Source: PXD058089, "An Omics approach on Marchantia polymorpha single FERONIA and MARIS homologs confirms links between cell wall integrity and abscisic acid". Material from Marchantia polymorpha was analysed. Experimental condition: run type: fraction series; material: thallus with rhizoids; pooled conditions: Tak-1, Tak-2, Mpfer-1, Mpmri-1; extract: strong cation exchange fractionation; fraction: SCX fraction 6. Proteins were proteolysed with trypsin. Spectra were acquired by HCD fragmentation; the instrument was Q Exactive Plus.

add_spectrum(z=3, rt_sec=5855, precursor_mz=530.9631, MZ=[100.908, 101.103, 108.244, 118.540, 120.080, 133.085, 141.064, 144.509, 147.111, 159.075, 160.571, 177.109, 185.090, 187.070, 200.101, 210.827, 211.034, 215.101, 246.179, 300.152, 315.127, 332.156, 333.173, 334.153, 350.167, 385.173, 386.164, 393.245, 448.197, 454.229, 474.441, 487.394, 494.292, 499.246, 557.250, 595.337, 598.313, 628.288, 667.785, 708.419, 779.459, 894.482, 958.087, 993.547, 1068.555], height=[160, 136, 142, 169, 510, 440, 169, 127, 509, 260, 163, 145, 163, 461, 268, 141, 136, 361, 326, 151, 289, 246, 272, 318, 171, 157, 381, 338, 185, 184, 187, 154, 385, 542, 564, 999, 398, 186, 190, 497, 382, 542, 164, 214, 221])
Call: ADAQLVVDALTTFVK
Match probability: 99%
Modifications: none
Theoretical neutral mass: 1589.8665 Da
Cleavages seen: 12 of 14
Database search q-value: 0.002
Precursor neutral mass: 1589.867 Da
Cleavage: one end was not made by the enzyme
Stretches of unproven order: A1-D2, A3-Q4
Ion assignments: 120.08 = imm(F) | 147.11 = y1 | 159.08 = a2 | 187.07 = b2 | 200.10 = internal-AQ | 215.10 = internal-VD | 246.18 = y2 | 300.15 = internal-DAL | 315.13 = internal-DAQ | 332.16 = internal-TTF-H2O | 350.17 = internal-TTF | 386.16 = b4 | 393.25 = y3 | 494.29 = y4 | 499.25 = b5 | 595.34 = y5 | 598.31 = b6 | 708.42 = y6 | 779.46 = y7 | 894.48 = y8 | 993.55 = y9